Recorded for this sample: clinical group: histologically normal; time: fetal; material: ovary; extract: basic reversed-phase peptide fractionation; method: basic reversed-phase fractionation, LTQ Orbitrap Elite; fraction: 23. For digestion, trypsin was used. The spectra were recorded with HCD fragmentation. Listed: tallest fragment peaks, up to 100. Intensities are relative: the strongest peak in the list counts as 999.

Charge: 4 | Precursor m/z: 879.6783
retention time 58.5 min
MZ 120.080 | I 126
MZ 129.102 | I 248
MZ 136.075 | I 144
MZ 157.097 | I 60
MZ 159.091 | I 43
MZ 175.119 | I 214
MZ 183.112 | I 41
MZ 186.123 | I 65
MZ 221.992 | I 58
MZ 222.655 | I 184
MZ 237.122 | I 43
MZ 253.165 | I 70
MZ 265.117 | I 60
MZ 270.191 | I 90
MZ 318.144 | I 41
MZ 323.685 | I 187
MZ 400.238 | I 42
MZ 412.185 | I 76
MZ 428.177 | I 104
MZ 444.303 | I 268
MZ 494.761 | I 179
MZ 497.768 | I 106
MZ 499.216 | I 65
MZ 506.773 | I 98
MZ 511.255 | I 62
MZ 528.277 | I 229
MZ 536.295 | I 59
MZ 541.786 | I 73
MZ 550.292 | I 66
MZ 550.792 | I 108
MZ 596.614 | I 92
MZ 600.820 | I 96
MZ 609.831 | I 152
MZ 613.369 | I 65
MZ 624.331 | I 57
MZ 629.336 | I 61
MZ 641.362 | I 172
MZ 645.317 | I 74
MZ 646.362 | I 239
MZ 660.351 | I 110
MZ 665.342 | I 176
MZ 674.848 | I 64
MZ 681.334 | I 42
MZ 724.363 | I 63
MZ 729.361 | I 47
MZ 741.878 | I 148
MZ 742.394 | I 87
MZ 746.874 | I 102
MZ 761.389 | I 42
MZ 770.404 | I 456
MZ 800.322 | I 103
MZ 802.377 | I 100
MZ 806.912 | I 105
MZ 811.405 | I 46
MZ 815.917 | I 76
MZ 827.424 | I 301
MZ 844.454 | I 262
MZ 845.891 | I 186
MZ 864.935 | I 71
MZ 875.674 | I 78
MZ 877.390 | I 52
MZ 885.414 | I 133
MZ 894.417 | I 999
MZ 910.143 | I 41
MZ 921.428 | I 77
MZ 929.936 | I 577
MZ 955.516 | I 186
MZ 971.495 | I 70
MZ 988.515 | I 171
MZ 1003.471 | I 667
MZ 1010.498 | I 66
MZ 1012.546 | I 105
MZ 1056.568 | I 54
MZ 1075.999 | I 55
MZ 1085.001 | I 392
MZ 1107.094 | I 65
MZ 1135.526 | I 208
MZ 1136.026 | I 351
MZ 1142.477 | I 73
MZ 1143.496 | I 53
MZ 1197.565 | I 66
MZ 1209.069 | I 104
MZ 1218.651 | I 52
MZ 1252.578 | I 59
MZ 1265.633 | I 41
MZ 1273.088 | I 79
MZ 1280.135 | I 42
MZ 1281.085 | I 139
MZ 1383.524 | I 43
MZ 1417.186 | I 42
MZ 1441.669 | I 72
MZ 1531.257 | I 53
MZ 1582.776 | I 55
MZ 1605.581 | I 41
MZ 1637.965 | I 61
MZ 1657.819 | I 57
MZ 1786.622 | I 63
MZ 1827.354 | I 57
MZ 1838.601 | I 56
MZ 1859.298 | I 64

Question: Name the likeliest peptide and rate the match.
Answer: LREEIEGKGSFTYFAPSNEAWDNLDSDIRR - 99%

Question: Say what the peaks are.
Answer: 120.08 is imm(F) | 136.08 is imm(Y) | 159.09 is imm(W) | 175.12 is y1 | 186.12 is GK internal | 222.66 is y3 2+ | 237.12 is TY-CO internal | 253.17 is b2-NH3 | 265.12 is TY internal | 270.19 is b2 | 323.69 is y5 2+ | 412.19 is FTY internal | 428.18 is PSNE internal | 444.30 is y3 | 494.76 is y8 2+ | 497.77 is b9-H2O 2+ | 499.22 is SFTY internal | 506.77 is b9 2+ | 511.26 is b4-NH3 | 528.28 is b4 | 550.29 is b10 2+ | 596.61 is y15 3+ | 613.37 is a5 | 624.33 is b5-NH3 | 629.34 is y5-NH3 | 641.36 is b5 | 645.32 is y10 2+ | 646.36 is y5 | 665.34 is b12-H2O 2+ | 746.87 is b13-H2O 2+ | 761.39 is y6 | 770.40 is b6 | 802.38 is y13 2+ | 827.42 is b7 | 845.89 is y14 2+ | 864.94 is b15 2+ | 885.41 is y15-H2O 2+ | 894.42 is y15 2+ | 921.43 is y16-NH3 2+ | 929.94 is y16 2+ | 955.52 is b8 | 971.50 is y8-NH3 | 988.52 is y8 | 1003.47 is y17 2+ | 1012.55 is b9 | 1076.00 is y18-H2O 2+ | 1085.00 is y18 2+ | 1135.53 is y19 2+ | 1136.03 is y19 2+ isotope | 1209.07 is y20 2+ | 1252.58 is y21 2+ | 1281.09 is y22 2+ | 1657.82 is b14